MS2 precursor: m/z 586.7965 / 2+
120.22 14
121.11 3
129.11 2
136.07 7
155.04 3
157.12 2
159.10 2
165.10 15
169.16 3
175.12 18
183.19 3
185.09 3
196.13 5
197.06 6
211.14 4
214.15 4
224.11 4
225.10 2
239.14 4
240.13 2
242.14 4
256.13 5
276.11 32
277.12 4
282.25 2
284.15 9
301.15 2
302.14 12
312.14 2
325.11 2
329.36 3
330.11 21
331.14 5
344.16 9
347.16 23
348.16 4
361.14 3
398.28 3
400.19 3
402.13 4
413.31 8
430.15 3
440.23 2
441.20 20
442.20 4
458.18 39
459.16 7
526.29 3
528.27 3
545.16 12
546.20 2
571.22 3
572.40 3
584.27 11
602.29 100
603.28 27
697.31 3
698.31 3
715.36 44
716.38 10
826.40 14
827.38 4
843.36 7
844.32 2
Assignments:
175.12  y1+
361.14  y2+
545.16  y4+
602.29  y5+
715.36  y6+
843.36  y7+
183.19  b2+
330.11  b3+
571.22  b5+
157.12  y1-H2O+
344.16  y2-NH3+
528.27  y4-NH3+
584.27  y5-H2O+
826.40  y7-NH3+
165.10  b2-H2O+
312.14  b3-H2O+
155.04  a2+
302.14  a3+
430.15  a4+
441.20  b4-NH3+ or y3-NH3+
458.18  y3+ or b4+
120.22  imm(F)
159.10  imm(W)
546.20  y4+ iso1
603.28  y5+ iso1
716.38  y6+ iso1
827.38  y7-NH3+ iso1
844.32  y7+ iso1
Best match: [Ammonia-loss]-QAFQIGSPWR
Probability: 99%
Mods: ammonia loss on the N-terminus | Elemental formula: C55H77N15O14 | Precursor mass error: +0.9 ppm | Matched intensity: 68% | Backbone bonds with an ion: 7 of 9 | Observed mass: 1171.578 Da | Order not shown by the fragments: Q1-A2, S7-P8

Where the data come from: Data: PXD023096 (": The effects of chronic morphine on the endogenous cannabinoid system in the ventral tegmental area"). The sample analysed here came from Rattus norvegicus. Ventral tegmental area tissue was lysed in RIPA buffer; 100 µg protein was run on SDS-PAGE, each lane cut into 7 slices, in-gel trypsin digested and C18 desalted. NanoLC-ESI-MS/MS in positive mode on an Orbitrap Fusion Lumos; label-free quantification in Progenesis QI. Experimental condition: strain: Sprague Dawley; material: ventral tegmental area tissue; extract: RIPA lysate, SDS-PAGE in-gel trypsin digest. Data were collected on Orbitrap Fusion Lumos. MS2 resolution: low (0.5 m/z tolerance).